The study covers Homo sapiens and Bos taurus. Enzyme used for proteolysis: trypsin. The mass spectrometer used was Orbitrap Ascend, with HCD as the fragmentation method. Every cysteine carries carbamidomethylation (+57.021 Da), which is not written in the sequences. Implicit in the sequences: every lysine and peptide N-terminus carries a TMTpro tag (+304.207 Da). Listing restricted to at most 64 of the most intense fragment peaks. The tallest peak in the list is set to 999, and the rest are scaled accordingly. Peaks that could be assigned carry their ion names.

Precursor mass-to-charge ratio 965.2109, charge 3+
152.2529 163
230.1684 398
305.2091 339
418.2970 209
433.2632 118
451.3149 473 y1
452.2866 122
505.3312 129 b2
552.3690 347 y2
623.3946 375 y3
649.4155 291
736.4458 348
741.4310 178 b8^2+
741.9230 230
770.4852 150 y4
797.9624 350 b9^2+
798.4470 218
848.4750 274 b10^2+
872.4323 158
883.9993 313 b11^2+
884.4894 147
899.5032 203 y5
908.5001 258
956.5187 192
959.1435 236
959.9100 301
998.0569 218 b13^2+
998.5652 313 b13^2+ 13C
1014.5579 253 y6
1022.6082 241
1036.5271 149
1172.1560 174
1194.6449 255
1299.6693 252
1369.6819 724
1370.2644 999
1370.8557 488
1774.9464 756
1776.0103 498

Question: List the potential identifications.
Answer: SLSAQEEKITALDEFATK
Probability: 0.99

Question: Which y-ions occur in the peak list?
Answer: y1, y2, y3, y4, y5 and y6.

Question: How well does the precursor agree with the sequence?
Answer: Calc. m/z 965.2161, error -5.4 ppm.

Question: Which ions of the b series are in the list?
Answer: b2, b8, b9, b10, b11 and b13.